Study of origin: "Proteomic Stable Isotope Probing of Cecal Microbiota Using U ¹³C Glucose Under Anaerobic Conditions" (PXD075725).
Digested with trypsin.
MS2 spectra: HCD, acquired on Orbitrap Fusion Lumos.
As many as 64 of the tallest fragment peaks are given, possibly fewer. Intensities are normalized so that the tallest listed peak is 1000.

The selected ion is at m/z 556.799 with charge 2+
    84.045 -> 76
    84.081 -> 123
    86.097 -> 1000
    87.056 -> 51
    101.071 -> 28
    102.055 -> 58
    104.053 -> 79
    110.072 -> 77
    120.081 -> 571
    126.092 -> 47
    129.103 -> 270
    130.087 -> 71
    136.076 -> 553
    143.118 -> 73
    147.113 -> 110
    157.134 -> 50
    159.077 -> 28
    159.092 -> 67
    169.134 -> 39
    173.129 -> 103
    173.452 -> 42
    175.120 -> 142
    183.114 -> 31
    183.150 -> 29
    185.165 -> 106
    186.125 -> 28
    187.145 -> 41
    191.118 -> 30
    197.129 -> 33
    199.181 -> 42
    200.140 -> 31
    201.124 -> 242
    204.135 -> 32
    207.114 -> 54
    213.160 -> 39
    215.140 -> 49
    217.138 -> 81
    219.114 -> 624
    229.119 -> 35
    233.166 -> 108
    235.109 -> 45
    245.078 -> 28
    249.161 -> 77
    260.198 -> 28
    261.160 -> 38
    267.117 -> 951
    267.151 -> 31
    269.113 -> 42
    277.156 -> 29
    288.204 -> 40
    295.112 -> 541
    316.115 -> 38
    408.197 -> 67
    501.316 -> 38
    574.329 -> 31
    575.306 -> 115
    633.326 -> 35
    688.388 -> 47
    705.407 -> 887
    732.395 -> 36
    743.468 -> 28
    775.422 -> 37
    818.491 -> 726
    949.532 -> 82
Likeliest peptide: YMIFGNVLR (confidence 99%)
Modifications: none | Share of listed intensity explained: 65% | Backbone bonds with an ion: 6 of 8 | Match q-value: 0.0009
Peak assignments: 86.097 = Imm-L/I; 87.056 = Imm-N; 104.053 = Imm-M; 120.081 = Imm-F; 136.076 = Imm-Y; 175.120 = y1; 185.165 = internal VL-CO; 213.160 = internal VL; 233.166 = internal IF-CO; 261.160 = internal IF; 267.117 = a2; 288.204 = y2; 295.112 = b2; 408.197 = b3; 501.316 = y4; 705.407 = y6; 818.491 = y7; 949.532 = y8
Another precursor seems to contribute: IKEDFFNSIDEAIK (3+), giving 147.113 = y1; 260.198 = y2; 575.306 = y5; 633.326 = b5; 688.388 = y6; 775.422 = y7